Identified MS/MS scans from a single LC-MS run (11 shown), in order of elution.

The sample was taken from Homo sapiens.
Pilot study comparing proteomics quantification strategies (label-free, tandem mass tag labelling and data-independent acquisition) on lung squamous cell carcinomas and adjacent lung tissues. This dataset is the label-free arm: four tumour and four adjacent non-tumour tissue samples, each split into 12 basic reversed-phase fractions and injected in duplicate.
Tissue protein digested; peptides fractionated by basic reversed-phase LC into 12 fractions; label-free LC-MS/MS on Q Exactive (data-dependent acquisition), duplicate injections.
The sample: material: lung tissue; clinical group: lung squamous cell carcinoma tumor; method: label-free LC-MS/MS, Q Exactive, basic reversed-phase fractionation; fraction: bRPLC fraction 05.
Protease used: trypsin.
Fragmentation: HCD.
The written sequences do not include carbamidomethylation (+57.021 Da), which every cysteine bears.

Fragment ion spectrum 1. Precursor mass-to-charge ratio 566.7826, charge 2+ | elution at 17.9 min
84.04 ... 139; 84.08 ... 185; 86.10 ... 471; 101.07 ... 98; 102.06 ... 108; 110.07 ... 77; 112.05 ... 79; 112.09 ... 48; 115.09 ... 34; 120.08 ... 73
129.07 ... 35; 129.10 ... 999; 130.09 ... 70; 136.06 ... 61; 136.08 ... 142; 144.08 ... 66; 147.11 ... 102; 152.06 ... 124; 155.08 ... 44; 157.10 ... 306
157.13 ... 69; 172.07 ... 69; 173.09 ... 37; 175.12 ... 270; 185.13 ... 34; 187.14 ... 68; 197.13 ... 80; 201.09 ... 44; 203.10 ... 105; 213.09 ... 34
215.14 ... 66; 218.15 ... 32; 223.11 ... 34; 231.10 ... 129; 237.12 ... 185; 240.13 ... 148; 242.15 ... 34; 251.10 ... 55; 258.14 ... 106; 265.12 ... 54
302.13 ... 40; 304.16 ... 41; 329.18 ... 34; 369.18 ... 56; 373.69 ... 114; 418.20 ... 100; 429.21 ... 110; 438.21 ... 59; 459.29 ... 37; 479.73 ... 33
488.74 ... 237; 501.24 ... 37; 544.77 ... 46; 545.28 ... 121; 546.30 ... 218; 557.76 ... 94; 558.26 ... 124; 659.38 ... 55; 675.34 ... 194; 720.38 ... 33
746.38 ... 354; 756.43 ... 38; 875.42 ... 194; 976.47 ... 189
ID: (+43.01)-ITEAEKNER (prob. 99%)
Molecular formula: C45H77N15O19
Protein's organism: Homo sapiens
Neutral mass: 1131.551 Da
Fragment ions:
E-H2O immonium	84.04
K-NH3 immonium	84.08
L/I immonium	86.10
E immonium	102.06
R-NH3 immonium	112.09
a1	129.10
b1	157.10
int EA-CO	173.09
y1	175.12
int EA	201.09
int TE-CO	203.10
int TE-H2O	213.09
int TE	231.10
b2-H2O	240.13
b2	258.14
int TEA	302.13
y2	304.16
int AEK	329.18
b3-H2O	369.18
y6^2+	373.69
y3	418.20
y7-H2O^2+	429.21
y7^2+	438.21
b8^2+	479.73
y8^2+	488.74
y4	546.30
precursor-NH3^2+	558.26
y5	675.34
y6	746.38
y7	875.42
y8	976.47

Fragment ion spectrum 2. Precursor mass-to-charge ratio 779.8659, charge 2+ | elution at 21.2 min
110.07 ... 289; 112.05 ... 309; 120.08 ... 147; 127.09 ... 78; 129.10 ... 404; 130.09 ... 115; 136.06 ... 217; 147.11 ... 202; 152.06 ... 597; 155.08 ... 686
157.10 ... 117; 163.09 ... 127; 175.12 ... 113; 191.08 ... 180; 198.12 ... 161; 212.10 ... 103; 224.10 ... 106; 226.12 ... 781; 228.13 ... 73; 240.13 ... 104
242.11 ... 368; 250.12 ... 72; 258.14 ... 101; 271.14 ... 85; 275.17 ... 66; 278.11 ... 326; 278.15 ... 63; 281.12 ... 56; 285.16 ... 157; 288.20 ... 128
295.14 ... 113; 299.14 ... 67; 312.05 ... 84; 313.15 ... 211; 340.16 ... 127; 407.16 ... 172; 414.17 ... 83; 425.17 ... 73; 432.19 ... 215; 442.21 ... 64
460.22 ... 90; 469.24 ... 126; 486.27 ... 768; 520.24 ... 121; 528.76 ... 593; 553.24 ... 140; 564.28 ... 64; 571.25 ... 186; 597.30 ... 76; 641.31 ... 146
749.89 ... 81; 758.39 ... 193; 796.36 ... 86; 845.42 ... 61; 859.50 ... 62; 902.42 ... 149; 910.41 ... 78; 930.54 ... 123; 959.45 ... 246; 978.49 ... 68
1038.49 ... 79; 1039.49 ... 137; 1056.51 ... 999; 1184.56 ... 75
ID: (+43.01)-FSPGAPGGSGSQPNQK (prob. 99%)
Molecular formula: C65H99N21O24
Protein's organism: Homo sapiens
Neutral mass: 1557.717 Da
Fragment ions:
F immonium	120.08
int PG-CO	127.09
y1-H2O	129.10
y1-NH3	130.09
y1	147.11
int PG	155.08
a1	163.09
b1	191.08
int QP-CO	198.12
int PN	212.10
int SPG-H2O	224.10
int QP	226.12
int SPG	242.11
a2	250.12
y2-NH3	258.14
y2	275.17
b2	278.11
int SQP-H2O	295.14
int PGGS	299.14
int SQP	313.15
int QPN	340.16
b4-H2O	414.17
b4	432.19
y4-NH3	469.24
y4	486.27
y11-NH3^2+	520.24
y11^2+	528.76
y12^2+	564.28
y5-NH3	597.30
y14^2+	641.31
y7	758.39
y8	845.42
y10	959.45
y11-H2O	1038.49
y11-NH3	1039.49
y11	1056.51
y13	1184.56

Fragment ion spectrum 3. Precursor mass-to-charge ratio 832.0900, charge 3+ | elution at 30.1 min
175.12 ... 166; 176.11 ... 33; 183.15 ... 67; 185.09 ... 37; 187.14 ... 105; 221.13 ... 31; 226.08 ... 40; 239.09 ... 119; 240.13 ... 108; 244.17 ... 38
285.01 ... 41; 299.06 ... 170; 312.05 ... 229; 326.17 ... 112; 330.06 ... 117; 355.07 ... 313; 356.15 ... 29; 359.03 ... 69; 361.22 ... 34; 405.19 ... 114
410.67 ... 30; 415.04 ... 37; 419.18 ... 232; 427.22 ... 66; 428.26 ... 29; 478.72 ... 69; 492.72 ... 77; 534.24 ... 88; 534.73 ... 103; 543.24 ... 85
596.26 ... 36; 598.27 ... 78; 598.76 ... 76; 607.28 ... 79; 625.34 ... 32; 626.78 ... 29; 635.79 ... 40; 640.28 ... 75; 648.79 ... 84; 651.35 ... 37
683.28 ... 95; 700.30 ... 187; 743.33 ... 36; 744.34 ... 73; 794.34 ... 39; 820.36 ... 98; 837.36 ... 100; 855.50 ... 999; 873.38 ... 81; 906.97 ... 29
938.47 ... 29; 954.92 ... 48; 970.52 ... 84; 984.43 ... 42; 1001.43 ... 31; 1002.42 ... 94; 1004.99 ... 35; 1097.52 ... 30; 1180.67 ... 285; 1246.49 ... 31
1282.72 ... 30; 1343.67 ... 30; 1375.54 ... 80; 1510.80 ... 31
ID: (+43.01)-RGEQADHFTQTPLDPGSQVLVR (prob. 90%)
Molecular formula: C106H168N34O36
Protein's organism: Homo sapiens
Neutral mass: 2493.248 Da
Fragment ions:
y1	175.12
int PLD	326.17
b7-NH3^2+	410.67
b7^2+	419.18
int TPLD	427.22
y8^2+	428.26
b8^2+	492.72
b9-H2O^2+	534.24
b9-NH3^2+	534.73
b9^2+	543.24
b10-H2O^2+	598.27
b10-NH3^2+	598.76
b10^2+	607.28
b11-H2O^2+	648.79
b6-NH3	683.28
b6	700.30
b14^2+	820.36
b7	837.36
y8	855.50
y9	970.52
b8	984.43
y11	1180.67
y14	1510.80

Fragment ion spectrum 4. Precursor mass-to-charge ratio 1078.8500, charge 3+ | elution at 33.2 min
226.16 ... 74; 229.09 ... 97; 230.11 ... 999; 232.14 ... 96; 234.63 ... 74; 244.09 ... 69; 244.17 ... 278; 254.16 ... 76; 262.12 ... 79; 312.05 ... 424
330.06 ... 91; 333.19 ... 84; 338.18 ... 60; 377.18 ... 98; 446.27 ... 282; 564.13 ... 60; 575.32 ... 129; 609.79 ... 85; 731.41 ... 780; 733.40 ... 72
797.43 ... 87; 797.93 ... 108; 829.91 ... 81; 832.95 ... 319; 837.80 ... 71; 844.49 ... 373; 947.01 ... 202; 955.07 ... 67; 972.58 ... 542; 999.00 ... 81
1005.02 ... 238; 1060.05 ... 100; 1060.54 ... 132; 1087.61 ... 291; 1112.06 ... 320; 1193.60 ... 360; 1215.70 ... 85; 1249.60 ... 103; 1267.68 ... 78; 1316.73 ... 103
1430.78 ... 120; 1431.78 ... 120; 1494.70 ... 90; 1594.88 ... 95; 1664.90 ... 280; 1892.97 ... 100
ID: TQFNNNEYSQDLDAYNTKDKIGVELTGR selected as M+1 (prob. 85%)
Molecular formula: C138H213N39O51
Protein's organism: Homo sapiens
Neutral mass: 3233.528 Da (M+1 peak)
Fragment ions:
int NN	229.09
b2	230.11
y2	232.14
int NE	244.09
int FN	262.12
y3	333.19
b3	377.18
y4	446.27
y5	575.32
y7	731.41
y14^2+	797.43
y14^2+ M+1	797.93
y15^2+	832.95
y8	844.49
y17^2+	947.01
y9	972.58
y19-NH3^2+	1060.05
y10	1087.61
y20^2+	1112.06
y21^2+	1193.60
y11	1215.70
y22-NH3^2+	1249.60
y12	1316.73
y13	1430.78
y13 M+1	1431.78
y15	1664.90
y17	1892.97

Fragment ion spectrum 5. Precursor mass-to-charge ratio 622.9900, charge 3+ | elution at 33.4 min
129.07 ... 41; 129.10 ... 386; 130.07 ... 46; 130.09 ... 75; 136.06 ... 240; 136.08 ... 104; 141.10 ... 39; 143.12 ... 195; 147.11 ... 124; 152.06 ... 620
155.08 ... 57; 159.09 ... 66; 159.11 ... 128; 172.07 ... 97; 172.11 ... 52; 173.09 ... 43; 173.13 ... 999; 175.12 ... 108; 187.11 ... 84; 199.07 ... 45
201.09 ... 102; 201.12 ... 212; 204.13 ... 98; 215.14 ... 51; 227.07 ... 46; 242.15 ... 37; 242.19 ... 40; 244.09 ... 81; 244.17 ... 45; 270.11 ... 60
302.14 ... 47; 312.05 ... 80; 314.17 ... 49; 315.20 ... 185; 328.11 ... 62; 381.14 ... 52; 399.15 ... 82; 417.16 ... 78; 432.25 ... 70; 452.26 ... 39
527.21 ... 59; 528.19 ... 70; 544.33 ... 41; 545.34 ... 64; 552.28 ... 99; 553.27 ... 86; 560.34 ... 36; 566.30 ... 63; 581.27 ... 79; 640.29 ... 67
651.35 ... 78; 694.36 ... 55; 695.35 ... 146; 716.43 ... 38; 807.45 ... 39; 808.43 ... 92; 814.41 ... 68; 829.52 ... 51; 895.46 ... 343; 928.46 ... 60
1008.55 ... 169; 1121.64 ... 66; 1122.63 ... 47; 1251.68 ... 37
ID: SLQDTAELLSLENHPAK selected as M+1 (prob. 85%)
Molecular formula: C80H132N22O29
Protein's organism: Homo sapiens
Neutral mass: 1865.948 Da (M+1 peak)
Fragment ions:
y1-H2O	129.10
y1-NH3	130.09
y1	147.11
a2	173.13
b2	201.12
int TAE	302.14
int AEL	314.17
y3	315.20
int DTAE	417.16
y4	452.26
y5	566.30
y6	695.35
y7	808.43
y8	895.46
y9	1008.55
y10	1121.64

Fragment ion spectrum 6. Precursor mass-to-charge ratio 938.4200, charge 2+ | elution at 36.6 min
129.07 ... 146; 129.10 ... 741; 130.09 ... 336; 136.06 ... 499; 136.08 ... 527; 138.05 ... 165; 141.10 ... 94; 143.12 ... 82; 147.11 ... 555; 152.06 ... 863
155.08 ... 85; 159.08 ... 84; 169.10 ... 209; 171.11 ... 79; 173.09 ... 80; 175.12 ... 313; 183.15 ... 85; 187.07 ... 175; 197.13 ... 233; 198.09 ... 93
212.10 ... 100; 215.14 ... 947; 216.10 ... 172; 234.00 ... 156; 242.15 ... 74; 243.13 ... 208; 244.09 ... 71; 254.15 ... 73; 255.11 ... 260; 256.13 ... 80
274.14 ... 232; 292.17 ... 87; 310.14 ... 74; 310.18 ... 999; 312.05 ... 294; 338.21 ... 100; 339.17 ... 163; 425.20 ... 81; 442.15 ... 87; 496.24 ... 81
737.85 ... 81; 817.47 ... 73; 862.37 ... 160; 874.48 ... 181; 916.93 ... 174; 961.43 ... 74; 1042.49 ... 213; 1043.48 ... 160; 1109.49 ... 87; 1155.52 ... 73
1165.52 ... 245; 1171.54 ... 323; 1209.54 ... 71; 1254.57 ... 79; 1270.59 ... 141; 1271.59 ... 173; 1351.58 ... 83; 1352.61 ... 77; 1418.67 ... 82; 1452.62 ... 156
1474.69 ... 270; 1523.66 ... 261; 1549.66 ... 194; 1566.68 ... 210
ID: (+43.01)-ATGEGFVEFRNEADYK (prob. 90%)
Molecular formula: C82H118N22O29
Protein's organism: Homo sapiens
Neutral mass: 1874.825 Da
Fragment ions:
y1-H2O	129.10
y1-NH3	130.09
Y immonium	136.08
y1	147.11
b2-H2O	198.09
b2	216.10
int GEG	244.09
b3-H2O	255.11
y2-H2O	292.17
y2	310.18
y3	425.20
y4	496.24
y12^2+	737.85
y8	1042.49
y9	1171.54
y10	1270.59
y10 M+1	1271.59
y12	1474.69
b14-NH3	1549.66
b14	1566.68

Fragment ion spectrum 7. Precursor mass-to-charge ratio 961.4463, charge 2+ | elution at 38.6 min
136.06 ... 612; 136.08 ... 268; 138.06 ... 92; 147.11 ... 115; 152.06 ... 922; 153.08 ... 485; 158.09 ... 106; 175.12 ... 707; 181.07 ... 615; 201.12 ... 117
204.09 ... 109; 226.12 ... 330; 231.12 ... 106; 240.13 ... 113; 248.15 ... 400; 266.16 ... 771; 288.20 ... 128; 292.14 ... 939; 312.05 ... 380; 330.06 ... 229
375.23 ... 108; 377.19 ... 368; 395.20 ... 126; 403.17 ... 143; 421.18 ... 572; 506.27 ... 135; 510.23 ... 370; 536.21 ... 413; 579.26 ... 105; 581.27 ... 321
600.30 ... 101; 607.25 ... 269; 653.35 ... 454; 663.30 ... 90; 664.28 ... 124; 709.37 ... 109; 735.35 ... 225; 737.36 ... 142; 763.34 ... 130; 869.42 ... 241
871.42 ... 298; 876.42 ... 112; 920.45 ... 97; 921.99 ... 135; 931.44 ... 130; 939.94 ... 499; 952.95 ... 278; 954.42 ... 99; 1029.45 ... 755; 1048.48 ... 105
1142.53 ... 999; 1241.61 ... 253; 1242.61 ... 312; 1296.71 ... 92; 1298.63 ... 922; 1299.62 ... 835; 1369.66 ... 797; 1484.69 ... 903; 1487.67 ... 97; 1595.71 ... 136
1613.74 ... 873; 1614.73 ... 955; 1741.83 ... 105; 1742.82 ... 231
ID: (+43.01)-HKEDAGVICSEFMSLR (prob. 99%)
Molecular formula: C80H128N24O27S2
Protein's organism: Homo sapiens
Neutral mass: 1920.878 Da
Fragment ions:
a1	153.08
y1-NH3	158.09
y1	175.12
b1	181.07
int SL	201.12
y2	288.20
b2-NH3	292.14
y3	375.23
b3-NH3	421.18
y4	506.27
b4-NH3	536.21
b5-NH3	607.25
y5	653.35
b6-NH3	664.28
b7-NH3	763.34
y7	869.42
y15^2+	871.42
b8-NH3	876.42
precursor-NH3^2+	952.95
y8	1029.45
y9	1142.53
y10	1241.61
y10 M+1	1242.61
y11	1298.63
y12	1369.66
y13	1484.69
y14-H2O	1595.71
y14	1613.74
y14 M+1	1614.73
y15	1741.83

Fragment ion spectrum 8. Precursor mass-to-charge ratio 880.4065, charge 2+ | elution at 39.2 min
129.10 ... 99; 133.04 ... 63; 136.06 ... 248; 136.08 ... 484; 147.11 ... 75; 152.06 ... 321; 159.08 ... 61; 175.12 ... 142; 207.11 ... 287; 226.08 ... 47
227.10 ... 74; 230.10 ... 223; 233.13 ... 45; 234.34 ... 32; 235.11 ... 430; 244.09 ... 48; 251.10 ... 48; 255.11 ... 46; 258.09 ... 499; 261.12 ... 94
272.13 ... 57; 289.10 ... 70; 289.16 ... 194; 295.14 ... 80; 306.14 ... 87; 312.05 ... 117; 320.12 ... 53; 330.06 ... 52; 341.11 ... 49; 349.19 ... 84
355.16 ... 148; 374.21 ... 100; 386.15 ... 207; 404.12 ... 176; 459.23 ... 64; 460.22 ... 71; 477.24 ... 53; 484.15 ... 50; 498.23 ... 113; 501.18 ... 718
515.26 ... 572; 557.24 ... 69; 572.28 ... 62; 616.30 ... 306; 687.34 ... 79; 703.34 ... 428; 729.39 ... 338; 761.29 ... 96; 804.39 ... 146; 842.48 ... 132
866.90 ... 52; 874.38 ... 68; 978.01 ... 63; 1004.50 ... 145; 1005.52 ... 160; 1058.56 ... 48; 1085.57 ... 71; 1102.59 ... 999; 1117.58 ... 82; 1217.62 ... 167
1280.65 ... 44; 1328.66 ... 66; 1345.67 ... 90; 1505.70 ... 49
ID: (+43.01)-NPCQDPYILTPENR (prob. 99%)
Molecular formula: C74H114N22O26S
Protein's organism: Homo sapiens
Neutral mass: 1758.798 Da
Fragment ions:
C(cam) immonium	133.04
Y immonium	136.08
y1	175.12
b2	255.11
y2-NH3	272.13
y2	289.16
int PYI	374.21
int PCQ	386.15
int CQD	404.12
y4-NH3	498.23
int PCQD	501.18
y4	515.26
y5	616.30
y6	729.39
int PCQDPY	761.29
y7	842.48
y9-NH3	1085.57
y9	1102.59
y10	1217.62
y11-NH3	1328.66
y11	1345.67
y12	1505.70

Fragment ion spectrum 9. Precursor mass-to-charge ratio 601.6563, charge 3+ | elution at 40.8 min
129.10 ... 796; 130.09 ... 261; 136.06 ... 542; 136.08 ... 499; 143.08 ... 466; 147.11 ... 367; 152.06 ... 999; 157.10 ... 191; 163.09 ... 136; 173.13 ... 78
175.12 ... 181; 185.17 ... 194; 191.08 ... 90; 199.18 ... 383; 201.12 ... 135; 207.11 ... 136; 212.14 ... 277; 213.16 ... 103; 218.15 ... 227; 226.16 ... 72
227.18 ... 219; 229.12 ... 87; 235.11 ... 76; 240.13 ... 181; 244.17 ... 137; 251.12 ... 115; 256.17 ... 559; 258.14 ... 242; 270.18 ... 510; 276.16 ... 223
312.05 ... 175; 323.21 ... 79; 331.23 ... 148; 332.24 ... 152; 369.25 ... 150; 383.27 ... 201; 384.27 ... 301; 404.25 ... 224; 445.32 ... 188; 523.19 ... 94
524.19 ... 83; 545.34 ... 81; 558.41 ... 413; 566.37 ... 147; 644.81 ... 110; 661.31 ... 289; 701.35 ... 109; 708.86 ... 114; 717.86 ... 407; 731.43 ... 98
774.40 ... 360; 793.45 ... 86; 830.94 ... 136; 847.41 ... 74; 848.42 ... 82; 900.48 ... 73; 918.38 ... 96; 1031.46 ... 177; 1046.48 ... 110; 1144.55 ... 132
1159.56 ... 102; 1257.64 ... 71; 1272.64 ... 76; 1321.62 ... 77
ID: (+43.01)-VIILSLDRSDEDKEK (prob. 99%)
Molecular formula: C76H131N21O29
Protein's organism: Homo sapiens
Neutral mass: 1801.947 Da
Fragment ions:
y1-H2O	129.10
y1-NH3	130.09
b1	143.08
y1	147.11
b2	256.17
y2-H2O	258.14
y2	276.16
b3	369.25
y3	404.25
y11^2+	661.31
y12-H2O^2+	708.86
y12^2+	717.86
y13^2+	774.40
y14^2+	830.94
y11	1321.62

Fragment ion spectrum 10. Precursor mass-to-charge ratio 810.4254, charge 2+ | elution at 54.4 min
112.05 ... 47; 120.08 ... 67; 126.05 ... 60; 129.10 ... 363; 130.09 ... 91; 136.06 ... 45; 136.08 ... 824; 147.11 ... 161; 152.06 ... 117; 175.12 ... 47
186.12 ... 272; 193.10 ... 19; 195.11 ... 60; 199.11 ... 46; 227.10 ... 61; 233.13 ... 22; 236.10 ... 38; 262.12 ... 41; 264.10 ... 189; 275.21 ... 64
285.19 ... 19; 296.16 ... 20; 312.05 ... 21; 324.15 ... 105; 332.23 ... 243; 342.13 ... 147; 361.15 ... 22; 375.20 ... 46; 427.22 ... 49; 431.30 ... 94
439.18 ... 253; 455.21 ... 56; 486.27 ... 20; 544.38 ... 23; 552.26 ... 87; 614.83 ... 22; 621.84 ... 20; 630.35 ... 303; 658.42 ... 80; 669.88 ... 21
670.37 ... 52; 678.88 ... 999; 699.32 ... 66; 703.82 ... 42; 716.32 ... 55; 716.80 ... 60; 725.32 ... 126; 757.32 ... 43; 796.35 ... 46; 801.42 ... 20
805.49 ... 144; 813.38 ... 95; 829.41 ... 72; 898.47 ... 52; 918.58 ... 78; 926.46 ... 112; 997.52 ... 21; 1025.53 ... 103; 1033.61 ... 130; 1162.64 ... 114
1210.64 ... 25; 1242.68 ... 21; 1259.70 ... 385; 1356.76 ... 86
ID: (+43.01)-GYPPEDIFNLVGKK (prob. 99%)
Molecular formula: C75H114N18O22
Protein's organism: Homo sapiens
Neutral mass: 1618.836 Da
Fragment ions:
F immonium	120.08
y1-H2O	129.10
y1-NH3	130.09
Y immonium	136.08
y1	147.11
int GK	186.12
int PP	195.11
int PE-CO	199.11
int PE	227.10
a2	236.10
int FN	262.12
b2	264.10
y2	275.21
int VGK	285.19
int PPE	324.15
y3	332.23
int PED	342.13
b3	361.15
int IFN	375.20
y4	431.30
int PPED	439.18
int PEDI	455.21
y5	544.38
int PPEDI	552.26
y11-NH3^2+	621.84
y11^2+	630.35
y6	658.42
y12-H2O^2+	669.88
y12^2+	678.88
int PEDIFN	716.32
precursor-H2O^2+	801.42
y7	805.49
y8	918.58
y9	1033.61
y10	1162.64
y11-NH3	1242.68
y11	1259.70
y12	1356.76

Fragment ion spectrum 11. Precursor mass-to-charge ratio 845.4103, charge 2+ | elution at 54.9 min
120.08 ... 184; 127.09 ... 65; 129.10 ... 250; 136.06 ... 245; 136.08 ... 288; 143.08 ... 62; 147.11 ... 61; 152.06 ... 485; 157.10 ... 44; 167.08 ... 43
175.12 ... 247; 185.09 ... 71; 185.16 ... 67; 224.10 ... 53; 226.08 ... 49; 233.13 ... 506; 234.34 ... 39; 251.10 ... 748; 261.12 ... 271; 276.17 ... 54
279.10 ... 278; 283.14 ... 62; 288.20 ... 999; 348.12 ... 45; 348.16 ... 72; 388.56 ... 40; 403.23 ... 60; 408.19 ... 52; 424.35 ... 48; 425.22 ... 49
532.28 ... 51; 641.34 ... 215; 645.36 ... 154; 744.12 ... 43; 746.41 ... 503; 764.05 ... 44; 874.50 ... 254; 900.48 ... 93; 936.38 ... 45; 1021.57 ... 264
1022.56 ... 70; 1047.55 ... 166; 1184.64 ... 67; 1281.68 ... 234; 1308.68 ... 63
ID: (+43.01)-DYSPYFKTIEDLR (prob. 99%)
Molecular formula: C77H112N18O25
Neutral mass: 1688.806 Da
Fragment ions:
F immonium	120.08
Y immonium	136.08
int SP-CO	157.10
int SP-H2O	167.08
y1	175.12
int SP	185.09
int PY-CO	233.13
int YS	251.10
int PY	261.12
int FK	276.17
y2	288.20
int YSP	348.16
y3	403.23
int PYF	408.19
y4	532.28
y10^2+	641.34
y5	645.36
y6	746.41
y7	874.50
y8	1021.57
y9	1184.64
y10	1281.68